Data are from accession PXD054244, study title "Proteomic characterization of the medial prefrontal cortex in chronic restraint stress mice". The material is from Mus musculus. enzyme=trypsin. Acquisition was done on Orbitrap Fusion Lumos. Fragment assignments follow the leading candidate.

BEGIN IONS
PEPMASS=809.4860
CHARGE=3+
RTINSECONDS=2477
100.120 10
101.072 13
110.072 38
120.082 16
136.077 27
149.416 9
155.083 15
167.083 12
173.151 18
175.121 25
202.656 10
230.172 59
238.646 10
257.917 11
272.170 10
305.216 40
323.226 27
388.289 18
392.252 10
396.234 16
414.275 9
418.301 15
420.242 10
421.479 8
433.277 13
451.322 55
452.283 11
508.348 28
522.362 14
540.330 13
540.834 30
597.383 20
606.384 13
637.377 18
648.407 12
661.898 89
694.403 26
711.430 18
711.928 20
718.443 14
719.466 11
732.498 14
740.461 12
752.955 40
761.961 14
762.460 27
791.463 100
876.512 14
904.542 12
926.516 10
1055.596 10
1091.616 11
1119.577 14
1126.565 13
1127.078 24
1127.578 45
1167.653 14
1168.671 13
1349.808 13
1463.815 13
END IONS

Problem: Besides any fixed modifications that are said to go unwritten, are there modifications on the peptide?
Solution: Yes, specifically a TMTpro tag on the N-terminus, a TMTpro tag on K2 and a TMTpro tag on K14.

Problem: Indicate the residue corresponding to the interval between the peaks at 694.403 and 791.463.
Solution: The two peaks differ by 97.060; this matches proline (P), residue mass 97.053.

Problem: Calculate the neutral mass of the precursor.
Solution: 2425.436 Da, calculated as (m/z − 1.00728) × 3.

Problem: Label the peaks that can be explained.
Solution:
  451.322 y1
  508.348 y2
  637.377 y3
  694.403 y4
  791.463 y5
  396.234 y5++
  904.542 y6
  420.242 b1
  540.834 b4++
  597.383 b5++
  661.898 b6++
  711.430 b7++
  761.961 b8++
  752.955 b8-H2O++
  392.252 a1
  305.216 cleaved tag
  711.928 b7++ M+1

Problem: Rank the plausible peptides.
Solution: (tmtpro)-DK(tmtpro)VELEVTLPGEGK(tmtpro) - secure

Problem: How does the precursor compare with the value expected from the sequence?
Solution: The theoretical value, m/z 809.4823, yields a relative error of +4.6 ppm.

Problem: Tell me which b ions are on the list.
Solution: b1, b4, b5, b6, b7 and b8.